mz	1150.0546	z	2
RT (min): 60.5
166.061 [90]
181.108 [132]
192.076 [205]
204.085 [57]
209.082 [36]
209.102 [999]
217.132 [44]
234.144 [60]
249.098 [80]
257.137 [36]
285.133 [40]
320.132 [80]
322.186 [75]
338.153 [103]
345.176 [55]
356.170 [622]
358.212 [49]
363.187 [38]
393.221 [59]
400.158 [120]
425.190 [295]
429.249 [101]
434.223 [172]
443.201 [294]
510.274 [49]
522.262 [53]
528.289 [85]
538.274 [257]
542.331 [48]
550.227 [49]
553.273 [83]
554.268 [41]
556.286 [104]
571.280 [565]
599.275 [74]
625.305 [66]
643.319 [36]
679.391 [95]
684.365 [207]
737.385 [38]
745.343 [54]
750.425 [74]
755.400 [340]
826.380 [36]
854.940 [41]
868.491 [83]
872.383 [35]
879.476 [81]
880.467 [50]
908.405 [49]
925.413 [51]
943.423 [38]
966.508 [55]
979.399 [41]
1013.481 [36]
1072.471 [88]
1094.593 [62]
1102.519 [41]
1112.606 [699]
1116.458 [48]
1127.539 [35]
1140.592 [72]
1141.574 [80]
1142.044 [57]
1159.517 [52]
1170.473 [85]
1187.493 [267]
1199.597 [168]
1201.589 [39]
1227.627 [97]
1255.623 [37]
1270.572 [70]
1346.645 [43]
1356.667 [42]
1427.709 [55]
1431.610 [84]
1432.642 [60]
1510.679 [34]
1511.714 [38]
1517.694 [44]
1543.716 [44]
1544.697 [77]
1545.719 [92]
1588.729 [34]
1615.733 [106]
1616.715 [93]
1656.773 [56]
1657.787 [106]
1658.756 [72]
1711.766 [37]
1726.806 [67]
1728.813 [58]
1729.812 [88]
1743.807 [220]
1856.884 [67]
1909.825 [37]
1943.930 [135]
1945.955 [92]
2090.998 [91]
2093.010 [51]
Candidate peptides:
* AHFSISNS[Formyl]AEDPFIAIHAESK 90%
Formula: C102H151N27O34; Error: +1.3 ppm; Intensity explained: 71%; Backbone bonds with an ion: 16 of 20
Identified fragments: 181.11: a2; 209.10: b2; 234.14: y2; 257.14: int(HF-CO); 285.13: int(HF); 322.19: int(AIH); 345.18: y3-H2O; 356.17: b3; 358.21: int(PFI); 363.19: y3; 393.22: int(AIHA); 425.19: b4-H2O; 429.25: int(PFIA); 434.22: y4; 443.20: b4; 528.29: a5; 538.27: b5-H2O; 542.33: int(PFIAI); 553.27: y5-H2O; 556.29: b5; 571.28: y5; 625.31: b6-H2O; 643.32: b6; 679.39: int(PFIAIH); 684.37: y6; 737.39: y7-H2O; 755.40: y7; 868.49: y8; 872.38: b8; 925.41: b9-H2O; 943.42: b9; 1072.47: b10; 1094.59: y10-H2O; 1112.61: y10; 1170.47: b11-NH3; 1187.49: b11; 1227.63: y11; 1356.67: y12; 1427.71: y13; 1431.61: b13; 1544.70: b14; 1615.73: b15; 1656.77: y15; 1657.79: y15 isotope; 1728.81: b16; 1729.81: b16 isotope; 1743.81: y16; 1856.88: y17; 1943.93: y18; 2091.00: y19

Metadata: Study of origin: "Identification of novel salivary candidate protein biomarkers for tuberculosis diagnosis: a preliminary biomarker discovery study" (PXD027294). Species sampled: Homo sapiens. Sample details: material: saliva. The proteins had been digested by trypsin. Measured on Q Exactive (HCD).